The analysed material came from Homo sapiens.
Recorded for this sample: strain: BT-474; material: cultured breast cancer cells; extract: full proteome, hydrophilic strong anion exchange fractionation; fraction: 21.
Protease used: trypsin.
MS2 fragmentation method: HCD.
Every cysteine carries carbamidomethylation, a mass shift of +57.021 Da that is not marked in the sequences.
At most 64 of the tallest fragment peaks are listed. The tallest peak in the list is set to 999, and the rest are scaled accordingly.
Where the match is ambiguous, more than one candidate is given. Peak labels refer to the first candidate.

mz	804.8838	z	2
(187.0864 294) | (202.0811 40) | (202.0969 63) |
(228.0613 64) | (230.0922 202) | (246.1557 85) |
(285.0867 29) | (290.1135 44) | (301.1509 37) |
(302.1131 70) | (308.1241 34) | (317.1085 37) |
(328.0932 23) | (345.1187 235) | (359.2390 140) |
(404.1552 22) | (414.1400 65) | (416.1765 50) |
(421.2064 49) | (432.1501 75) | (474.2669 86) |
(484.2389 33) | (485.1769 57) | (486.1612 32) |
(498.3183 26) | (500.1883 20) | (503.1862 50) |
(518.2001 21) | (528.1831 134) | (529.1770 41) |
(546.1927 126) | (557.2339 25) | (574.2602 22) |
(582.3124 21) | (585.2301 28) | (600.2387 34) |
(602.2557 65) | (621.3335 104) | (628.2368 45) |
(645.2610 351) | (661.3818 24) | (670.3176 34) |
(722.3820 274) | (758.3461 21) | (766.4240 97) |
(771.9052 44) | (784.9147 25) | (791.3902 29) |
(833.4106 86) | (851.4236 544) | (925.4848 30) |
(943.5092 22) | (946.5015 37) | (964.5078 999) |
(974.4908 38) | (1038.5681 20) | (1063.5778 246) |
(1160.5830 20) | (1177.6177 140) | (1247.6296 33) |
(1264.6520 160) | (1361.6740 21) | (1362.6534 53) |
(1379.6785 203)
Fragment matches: 246.1557 (y2 +AR) | 359.2390 (y3 +I) | 474.2669 (y4 +D) | 621.3335 (y5 +F) | 722.3820 (y6 +T) | 851.4236 (y7 +E) | 964.5078 (y8 +I) | 1063.5778 (y9 +V) | 1177.6177 (y10 +N) | 1264.6520 (y11 +S) | 1379.6785 (y12 +D) | 230.0922 (b1 +[+43.0058]-W) | 345.1187 (b2 +D) | 432.1501 (b3 +S) | 546.1927 (b4 +N) | 645.2610 (b5 +V) | 758.3461 (b6 +I) | 833.4106 (y7-H2O) | 946.5015 (y8-H2O) | 1160.5830 (y10-NH3) | 1247.6296 (y11-NH3) | 1361.6740 (y12-H2O) | 1362.6534 (y12-NH3) | 414.1400 (b3-H2O) | 528.1831 (b4-H2O) | 628.2368 (b5-NH3) | 202.0969 (a1) | 404.1552 (a3) | 518.2001 (a4) | 202.0811 (internal SN) | 301.1509 (internal SNV) | 317.1085 (internal DSN) | 416.1765 (internal DSNV)
Possible identities:
1) [+43.0058]-WDSNVIETFDIAR, probability 99%
Molecular formula: C71H105N19O24
Protein's organism: Homo sapiens
Measured neutral mass: 1607.753 Da